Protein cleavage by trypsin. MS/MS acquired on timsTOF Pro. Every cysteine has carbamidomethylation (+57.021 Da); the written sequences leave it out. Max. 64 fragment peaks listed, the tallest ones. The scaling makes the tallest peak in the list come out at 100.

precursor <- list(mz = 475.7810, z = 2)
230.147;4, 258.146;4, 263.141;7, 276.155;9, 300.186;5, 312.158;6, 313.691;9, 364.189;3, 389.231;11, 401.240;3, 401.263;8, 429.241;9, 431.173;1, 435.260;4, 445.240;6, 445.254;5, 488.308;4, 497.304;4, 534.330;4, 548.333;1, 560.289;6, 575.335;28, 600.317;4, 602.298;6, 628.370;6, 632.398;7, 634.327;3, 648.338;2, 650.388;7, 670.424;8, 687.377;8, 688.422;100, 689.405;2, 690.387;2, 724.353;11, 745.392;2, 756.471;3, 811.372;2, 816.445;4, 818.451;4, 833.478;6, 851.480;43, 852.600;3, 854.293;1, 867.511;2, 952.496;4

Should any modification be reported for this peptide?
Negative.

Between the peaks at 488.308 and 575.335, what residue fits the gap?
Spacing 87.027 -> serine (S), residue mass 87.032.

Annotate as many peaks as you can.
276.155	y2 +EK
488.308	y4 +VI
575.335	y5 +S
688.422	y6 +L
851.480	y7 +Y
263.141	b2 +VY
258.146	y2-18
670.424	y6-18
833.478	y7-18
445.240	b4-18

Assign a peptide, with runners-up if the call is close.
{"VYLSVIEK": "secure, 99%"}

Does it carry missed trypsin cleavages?
No site was missed.

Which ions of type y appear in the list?
y2, y4, y5, y6 and y7.